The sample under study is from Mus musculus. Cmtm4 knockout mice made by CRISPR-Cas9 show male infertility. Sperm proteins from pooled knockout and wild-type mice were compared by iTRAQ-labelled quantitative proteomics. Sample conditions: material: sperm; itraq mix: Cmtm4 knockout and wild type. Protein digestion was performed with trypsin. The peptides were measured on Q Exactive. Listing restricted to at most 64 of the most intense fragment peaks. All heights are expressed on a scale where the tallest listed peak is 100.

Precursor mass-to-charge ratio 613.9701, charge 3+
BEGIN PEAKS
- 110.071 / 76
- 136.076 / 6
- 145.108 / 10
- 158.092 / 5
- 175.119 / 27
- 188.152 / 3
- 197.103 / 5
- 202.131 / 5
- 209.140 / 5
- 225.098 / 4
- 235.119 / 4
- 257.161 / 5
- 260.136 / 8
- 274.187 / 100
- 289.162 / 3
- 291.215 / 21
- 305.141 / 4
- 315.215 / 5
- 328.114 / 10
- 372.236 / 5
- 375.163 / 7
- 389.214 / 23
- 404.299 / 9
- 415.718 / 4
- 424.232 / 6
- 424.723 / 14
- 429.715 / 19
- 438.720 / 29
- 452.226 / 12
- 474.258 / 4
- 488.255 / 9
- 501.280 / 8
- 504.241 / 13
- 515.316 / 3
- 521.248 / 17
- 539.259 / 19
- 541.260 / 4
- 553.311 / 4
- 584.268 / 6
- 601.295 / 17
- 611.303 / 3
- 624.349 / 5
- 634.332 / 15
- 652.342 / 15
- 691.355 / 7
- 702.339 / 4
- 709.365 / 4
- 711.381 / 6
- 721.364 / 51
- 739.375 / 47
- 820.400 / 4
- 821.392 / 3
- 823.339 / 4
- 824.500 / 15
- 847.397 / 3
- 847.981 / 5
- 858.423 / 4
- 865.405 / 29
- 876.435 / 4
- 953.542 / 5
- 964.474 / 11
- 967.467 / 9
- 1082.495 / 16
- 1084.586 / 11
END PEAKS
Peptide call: (itraq4)-GSYSLSHVYTPN(deam)DVR, 0.99
PTMs: an iTRAQ 4-plex tag on the N-terminus and deamidation on N12; Formula: C78[13C]3H122N21[15N]O27; Calculated mass: 1838.8921 Da; Precursor error: -2.0 ppm; Explained intensity: 77%; Backbone bonds with an ion: 14 of 14; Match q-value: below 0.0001; Protein match: Beta-hexosaminidase subunit beta (Hexb, P20060); Location: 237-251; Precursor neutral mass: 1838.888 Da; Order taken from the database: none
Marked peaks:
y1: 175.119
y2: 274.187
y3: 389.214
y4: 504.241
y5: 601.295
y6: 702.339
y7: 865.405
y8: 964.474
b1: 202.131
b2: 289.162
b3: 452.226
b4: 539.259
b5: 652.342
b6: 739.375
b7: 876.435
b7^2: 438.720
b8^2: 488.255
y1-NH3: 158.092
y2-NH3: 257.161
y5-NH3: 584.268
y7-H2O: 847.397
b4-H2O: 521.248
b5-H2O: 634.332
b6-H2O: 721.364
b7-H2O: 858.423
b7-H2O^2: 429.715
b10-H2O^2: 611.303
a3: 424.232
a5: 624.349
a6: 711.381
internal SH-CO: 197.103
internal SH: 225.098
internal PN(deam)D: 328.114
Imm-H: 110.071
Imm-Y: 136.076
intact tag: 145.108